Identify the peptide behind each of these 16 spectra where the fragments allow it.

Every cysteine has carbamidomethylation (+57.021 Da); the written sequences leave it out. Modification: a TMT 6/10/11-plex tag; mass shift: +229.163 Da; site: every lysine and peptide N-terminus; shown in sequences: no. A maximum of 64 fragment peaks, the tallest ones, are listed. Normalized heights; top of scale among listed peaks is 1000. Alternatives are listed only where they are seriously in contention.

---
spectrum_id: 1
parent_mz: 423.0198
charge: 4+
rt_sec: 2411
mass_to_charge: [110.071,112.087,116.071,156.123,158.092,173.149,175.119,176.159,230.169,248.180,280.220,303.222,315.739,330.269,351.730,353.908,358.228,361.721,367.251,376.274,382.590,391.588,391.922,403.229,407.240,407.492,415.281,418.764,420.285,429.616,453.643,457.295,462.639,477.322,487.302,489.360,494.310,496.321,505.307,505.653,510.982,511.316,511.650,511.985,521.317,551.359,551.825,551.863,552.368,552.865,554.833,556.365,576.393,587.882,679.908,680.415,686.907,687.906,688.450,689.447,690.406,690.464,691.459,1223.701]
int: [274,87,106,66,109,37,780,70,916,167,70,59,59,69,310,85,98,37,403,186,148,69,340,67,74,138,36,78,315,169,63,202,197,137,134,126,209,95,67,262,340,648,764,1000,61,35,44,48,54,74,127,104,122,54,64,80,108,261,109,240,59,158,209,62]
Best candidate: KDKNIVER
Certainty: fairly confident
Theoretical neutral mass: 1688.0553 Da
Backbone bonds with an ion: 7 of 7
From protein: Interferon-induced very large GTPase 1 (Gvin1, Q80SU7)
Position in protein: 1932-1939
Fragment ions: 112.087: immonium R-17; 158.092: y1-17; 175.119: y1; 230.169: whole tag; 351.730: b2^2+; 353.908: b3^3+; 391.922: b4^3+; 403.229: y3; 418.764: p-17^4+; 429.616: b5^3+; 462.639: b6^3+; 494.310: y6^2+; 505.653: b7^3+; 551.825: y7^2+

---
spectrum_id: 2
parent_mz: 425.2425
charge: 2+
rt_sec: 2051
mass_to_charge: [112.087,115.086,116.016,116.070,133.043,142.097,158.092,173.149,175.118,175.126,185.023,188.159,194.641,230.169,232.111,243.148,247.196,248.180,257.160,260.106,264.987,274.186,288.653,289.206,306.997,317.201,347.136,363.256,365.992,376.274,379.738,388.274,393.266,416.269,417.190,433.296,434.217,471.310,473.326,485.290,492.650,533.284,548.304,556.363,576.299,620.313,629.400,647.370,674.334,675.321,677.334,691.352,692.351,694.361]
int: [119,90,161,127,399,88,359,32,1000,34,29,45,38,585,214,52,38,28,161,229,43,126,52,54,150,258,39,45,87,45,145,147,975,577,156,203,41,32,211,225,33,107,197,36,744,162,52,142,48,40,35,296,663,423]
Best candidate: not identified

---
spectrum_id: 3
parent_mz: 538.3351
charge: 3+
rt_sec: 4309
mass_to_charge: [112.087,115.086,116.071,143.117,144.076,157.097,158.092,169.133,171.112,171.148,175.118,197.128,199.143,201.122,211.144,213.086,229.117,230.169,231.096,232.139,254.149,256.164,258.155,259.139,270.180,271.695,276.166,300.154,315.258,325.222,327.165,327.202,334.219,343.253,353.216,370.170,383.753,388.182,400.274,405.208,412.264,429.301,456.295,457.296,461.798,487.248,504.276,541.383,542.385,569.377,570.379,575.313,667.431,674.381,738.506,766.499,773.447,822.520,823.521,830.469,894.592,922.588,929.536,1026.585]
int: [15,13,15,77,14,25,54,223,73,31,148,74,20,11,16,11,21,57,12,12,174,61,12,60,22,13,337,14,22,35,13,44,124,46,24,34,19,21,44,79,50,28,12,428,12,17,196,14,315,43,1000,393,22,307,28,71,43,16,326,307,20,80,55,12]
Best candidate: none found

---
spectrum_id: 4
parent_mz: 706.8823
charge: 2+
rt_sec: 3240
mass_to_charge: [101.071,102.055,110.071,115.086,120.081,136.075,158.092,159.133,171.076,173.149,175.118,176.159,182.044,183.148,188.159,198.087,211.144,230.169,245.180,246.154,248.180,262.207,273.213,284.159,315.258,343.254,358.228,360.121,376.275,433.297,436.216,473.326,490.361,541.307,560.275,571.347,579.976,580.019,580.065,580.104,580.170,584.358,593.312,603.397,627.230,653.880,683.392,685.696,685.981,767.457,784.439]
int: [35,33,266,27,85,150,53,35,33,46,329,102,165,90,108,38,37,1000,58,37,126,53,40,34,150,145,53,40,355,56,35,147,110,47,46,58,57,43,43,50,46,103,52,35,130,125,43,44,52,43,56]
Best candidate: no peptide assigned

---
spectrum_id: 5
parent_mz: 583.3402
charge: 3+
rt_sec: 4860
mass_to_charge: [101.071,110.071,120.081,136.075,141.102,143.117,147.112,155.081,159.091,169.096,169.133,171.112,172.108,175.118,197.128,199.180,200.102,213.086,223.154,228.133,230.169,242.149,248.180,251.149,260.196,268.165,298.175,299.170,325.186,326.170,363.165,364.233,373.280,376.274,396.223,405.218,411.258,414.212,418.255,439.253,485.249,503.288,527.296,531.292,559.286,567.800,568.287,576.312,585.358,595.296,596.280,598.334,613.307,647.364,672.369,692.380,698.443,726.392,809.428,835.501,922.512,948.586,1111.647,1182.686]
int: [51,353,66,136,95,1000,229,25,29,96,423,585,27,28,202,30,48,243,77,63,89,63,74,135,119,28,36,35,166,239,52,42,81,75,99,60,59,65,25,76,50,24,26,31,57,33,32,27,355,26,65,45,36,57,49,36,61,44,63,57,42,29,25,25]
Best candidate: not identified

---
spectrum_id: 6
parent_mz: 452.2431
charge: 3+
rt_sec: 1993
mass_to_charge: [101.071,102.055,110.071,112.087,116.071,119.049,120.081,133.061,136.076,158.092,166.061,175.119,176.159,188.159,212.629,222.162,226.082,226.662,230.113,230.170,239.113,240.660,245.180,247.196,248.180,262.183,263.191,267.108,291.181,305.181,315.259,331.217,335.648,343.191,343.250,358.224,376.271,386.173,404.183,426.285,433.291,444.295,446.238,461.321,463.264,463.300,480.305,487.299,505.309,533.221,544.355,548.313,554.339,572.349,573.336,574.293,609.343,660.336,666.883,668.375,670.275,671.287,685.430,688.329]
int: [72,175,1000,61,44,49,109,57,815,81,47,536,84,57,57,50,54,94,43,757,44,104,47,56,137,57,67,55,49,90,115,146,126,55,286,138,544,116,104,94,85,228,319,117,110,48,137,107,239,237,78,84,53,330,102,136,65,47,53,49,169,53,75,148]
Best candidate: ITQIHENDR
Certainty: fairly confident
Theoretical neutral mass: 1353.7204 Da
Backbone bonds with an ion: 7 of 8
From protein: Shugoshin 2A (Sgo2a, Q7TSY8)
Position in protein: 799-807
Fragment ions: 110.071: immonium H; 158.092: y1-17; 175.119: y1; 315.259: a1; 335.648: y5^2+; 343.191: internal TQI; 343.250: b1; 386.173: y3-18; 404.183: y3; 426.285: b2-18; 444.295: b2; 446.238: p-18^3+; 533.221: y4; 544.355: a3; 554.339: b3-18; 572.349: b3; 670.275: y5; 685.430: b4

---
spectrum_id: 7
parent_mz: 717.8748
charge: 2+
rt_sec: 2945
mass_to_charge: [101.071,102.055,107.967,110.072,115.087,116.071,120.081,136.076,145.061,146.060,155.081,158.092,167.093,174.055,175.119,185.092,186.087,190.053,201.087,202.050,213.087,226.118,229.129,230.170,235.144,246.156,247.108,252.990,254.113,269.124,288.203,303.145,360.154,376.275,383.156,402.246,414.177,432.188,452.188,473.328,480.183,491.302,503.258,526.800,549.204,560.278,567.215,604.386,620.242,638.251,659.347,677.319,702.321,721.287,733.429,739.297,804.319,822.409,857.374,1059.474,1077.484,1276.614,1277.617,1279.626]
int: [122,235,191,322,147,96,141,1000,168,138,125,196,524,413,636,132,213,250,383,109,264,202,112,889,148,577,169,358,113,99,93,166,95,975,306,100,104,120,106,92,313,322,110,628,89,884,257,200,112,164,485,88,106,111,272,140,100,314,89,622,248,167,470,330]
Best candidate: none found

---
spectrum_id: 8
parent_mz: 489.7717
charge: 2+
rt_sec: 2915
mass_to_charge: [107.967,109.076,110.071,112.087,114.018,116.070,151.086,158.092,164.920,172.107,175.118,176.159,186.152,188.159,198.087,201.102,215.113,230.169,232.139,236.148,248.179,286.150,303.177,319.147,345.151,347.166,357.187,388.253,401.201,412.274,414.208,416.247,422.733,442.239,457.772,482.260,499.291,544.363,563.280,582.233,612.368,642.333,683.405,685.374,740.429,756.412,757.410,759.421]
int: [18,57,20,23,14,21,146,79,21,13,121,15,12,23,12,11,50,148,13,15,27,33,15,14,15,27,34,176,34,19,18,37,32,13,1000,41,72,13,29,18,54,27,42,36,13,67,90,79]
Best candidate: no confident match

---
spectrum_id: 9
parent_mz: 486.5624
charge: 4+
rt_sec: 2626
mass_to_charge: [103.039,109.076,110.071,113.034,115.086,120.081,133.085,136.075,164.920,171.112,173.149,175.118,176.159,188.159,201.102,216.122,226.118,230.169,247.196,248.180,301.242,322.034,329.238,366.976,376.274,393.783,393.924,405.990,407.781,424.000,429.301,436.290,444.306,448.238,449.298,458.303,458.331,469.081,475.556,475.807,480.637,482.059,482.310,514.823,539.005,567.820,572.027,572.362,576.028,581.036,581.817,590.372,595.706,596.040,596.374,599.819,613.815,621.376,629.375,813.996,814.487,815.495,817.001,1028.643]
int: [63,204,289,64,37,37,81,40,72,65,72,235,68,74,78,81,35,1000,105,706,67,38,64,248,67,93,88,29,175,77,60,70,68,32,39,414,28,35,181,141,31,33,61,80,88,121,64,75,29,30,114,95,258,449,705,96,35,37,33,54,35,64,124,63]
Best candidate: VKGATPQTGLKR
Certainty: tentative
Fragment ions: 175.118: y1; 230.169: whole tag; 301.242: a1; 329.238: b1; 407.781: b4^2+; 449.298: b5-18^2+; 458.303: b5^2+; 482.059: p-18^4+; 482.310: p-17^4+; 514.823: y7^2+; 539.005: y11^3+; 590.372: b11^3+; 621.376: b8^2+; 629.375: y10^2+; 1028.643: y7

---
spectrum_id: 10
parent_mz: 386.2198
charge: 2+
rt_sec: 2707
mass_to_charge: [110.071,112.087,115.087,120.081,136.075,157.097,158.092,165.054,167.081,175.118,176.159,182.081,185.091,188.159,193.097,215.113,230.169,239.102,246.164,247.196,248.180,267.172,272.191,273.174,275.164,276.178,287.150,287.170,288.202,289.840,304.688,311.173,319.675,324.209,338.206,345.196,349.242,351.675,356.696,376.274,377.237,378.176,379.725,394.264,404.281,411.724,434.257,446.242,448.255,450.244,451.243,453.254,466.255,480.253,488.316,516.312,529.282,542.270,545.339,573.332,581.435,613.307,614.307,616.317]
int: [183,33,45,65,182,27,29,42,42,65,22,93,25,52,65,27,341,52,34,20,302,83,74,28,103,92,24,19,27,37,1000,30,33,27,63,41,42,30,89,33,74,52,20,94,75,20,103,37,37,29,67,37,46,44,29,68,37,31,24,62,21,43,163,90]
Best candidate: unidentified

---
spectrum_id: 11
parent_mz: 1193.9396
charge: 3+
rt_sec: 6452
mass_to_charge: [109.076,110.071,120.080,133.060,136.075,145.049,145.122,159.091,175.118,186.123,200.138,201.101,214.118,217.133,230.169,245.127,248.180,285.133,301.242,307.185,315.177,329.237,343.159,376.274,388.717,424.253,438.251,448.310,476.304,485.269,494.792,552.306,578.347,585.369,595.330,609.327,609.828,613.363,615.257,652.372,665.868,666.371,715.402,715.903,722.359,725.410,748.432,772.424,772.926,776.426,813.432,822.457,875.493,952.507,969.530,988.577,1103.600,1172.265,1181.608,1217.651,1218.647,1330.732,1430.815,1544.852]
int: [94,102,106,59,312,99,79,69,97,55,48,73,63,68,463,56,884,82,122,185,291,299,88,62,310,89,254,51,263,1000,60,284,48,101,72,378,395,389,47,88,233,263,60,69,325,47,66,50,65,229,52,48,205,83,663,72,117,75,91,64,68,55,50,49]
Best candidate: no peptide assigned

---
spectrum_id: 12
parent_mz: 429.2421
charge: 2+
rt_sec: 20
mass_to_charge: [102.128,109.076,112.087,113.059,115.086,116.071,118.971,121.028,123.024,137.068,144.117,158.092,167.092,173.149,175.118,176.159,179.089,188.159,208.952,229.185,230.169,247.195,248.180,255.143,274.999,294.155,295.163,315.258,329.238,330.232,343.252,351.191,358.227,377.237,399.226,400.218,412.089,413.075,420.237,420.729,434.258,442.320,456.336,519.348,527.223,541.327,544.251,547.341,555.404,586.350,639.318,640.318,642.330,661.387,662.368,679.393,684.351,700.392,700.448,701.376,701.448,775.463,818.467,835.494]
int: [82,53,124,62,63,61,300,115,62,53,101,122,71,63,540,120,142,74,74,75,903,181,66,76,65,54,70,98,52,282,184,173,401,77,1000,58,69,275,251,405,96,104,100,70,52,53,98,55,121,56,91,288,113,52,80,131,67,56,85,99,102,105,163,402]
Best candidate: no reliable match

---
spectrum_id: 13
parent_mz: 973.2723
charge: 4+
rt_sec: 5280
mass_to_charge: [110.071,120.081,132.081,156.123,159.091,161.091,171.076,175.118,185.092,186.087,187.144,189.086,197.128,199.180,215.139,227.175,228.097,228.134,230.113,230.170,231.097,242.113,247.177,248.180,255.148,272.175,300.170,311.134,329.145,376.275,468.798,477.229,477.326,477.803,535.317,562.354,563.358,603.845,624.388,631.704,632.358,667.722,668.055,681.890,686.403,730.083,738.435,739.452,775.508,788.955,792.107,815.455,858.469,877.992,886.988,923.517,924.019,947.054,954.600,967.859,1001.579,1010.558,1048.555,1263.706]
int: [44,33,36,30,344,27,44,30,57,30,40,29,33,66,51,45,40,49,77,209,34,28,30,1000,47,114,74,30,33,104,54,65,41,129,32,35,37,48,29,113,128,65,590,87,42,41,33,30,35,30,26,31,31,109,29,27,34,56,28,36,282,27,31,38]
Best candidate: none found

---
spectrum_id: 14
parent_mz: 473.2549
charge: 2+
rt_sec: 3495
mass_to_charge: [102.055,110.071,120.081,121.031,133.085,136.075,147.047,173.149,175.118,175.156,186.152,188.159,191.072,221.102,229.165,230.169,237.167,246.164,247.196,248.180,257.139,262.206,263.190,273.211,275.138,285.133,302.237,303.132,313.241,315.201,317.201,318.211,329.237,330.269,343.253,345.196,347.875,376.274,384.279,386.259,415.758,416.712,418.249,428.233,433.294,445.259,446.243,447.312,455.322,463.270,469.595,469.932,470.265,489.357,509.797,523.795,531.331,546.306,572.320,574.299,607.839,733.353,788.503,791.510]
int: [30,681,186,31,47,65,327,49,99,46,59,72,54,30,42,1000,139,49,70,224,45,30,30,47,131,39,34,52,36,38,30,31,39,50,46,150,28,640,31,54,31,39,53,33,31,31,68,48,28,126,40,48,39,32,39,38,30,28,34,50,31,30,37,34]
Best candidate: unidentified

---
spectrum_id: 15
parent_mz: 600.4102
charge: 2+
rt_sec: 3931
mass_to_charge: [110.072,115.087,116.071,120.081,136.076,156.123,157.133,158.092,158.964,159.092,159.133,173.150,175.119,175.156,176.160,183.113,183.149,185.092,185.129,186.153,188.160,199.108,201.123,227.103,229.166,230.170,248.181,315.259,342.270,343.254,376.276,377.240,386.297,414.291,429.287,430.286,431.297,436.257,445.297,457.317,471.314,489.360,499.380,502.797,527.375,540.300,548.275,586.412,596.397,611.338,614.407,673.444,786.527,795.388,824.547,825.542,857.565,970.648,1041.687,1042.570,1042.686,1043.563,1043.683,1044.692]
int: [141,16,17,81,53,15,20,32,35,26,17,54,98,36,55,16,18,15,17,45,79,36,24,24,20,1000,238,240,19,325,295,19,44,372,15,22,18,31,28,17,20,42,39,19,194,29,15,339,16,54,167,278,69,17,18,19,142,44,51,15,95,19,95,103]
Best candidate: IAISPLK
Certainty: fairly confident
Theoretical neutral mass: 1198.8055 Da
Backbone bonds with an ion: 6 of 6
From protein: Protein lin-54 homolog (Lin54, Q571G4)
Position in protein: 307-313
Fragment ions: 157.133: internal AI-28; 183.113: internal IS-18; 185.092: internal SP; 185.129: internal AI; 201.123: internal IS; 230.170: whole tag; 315.259: a1; 343.254: b1; 376.276: y1; 386.297: a2; 414.291: b2; 429.287: y6^2+; 489.360: y2; 499.380: a3; 527.375: b3; 586.412: y3; 596.397: b4-18; 614.407: b4; 673.444: y4; 786.527: y5; 824.547: b6; 857.565: y6

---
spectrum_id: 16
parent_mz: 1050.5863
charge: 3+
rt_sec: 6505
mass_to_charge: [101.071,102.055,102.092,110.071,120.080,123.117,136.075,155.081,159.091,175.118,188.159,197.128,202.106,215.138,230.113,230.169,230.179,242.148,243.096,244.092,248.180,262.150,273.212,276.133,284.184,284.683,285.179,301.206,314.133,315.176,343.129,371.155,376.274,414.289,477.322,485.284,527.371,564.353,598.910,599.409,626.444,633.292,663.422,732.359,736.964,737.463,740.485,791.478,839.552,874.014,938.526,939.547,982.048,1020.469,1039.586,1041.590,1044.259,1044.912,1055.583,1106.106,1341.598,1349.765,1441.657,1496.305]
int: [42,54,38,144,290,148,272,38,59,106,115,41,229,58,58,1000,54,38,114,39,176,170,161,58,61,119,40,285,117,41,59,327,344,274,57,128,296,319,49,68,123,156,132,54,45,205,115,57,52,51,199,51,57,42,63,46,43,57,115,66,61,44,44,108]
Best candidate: none found

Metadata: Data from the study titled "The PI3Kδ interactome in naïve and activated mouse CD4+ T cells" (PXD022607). The sample derives from Mus musculus. The sample: material: CD4+ T cell blasts; extract: streptavidin affinity purification; mixed: p110δ-AviTag vs control pull-down, unstimulated vs TCR-stimulated. Digested with trypsin. The measurements used Q Exactive Plus as the mass spectrometer and HCD for fragmentation.